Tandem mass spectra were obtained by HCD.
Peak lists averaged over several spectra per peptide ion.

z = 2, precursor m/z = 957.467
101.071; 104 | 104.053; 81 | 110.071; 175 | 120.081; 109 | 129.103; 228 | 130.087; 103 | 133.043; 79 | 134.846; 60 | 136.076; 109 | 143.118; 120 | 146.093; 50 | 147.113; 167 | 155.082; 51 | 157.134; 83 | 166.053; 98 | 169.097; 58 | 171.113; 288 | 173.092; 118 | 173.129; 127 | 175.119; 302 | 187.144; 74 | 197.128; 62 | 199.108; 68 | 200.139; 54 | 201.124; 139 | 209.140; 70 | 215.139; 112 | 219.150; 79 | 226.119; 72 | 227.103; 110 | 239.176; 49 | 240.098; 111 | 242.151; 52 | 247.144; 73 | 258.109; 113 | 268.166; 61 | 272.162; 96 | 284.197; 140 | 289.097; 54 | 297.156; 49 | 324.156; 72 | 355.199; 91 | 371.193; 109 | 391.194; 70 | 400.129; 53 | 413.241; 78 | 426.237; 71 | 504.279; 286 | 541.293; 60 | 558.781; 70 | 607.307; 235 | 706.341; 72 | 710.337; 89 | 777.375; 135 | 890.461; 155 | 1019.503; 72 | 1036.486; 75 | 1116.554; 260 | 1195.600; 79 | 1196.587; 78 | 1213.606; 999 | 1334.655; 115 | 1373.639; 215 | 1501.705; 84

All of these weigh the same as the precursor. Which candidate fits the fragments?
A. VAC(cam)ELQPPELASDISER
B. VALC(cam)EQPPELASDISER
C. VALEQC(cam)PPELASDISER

Which one? C, VALEQC(cam)PPELASDISER. b and y ions matched in the spectrum: 12 for A, 13 for B and 17 for C.

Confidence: 99%
Assignments:
175.119	y1
391.194	y3
504.279	y4
706.341	y6
777.375	y7
890.461	y8
1019.503	y9
1116.554	y10
558.781	y10(2+)
1213.606	y11
607.307	y11(2+)
1373.639	y12
1501.705	y13
171.113	b2
284.197	b3
413.241	b4
541.293	b5
1195.600	y11-H2O
1196.587	y11-NH3
143.118	a2
173.129	int IS-CO
199.108	int PE-CO
201.124	int IS
227.103	int PE
240.098	int EQ-H2O
258.109	int EQ
272.162	int LAS
289.097	int QC(cam)
324.156	int PPE
371.193	int LEQ
101.071	imm. Q
133.043	imm. C(cam)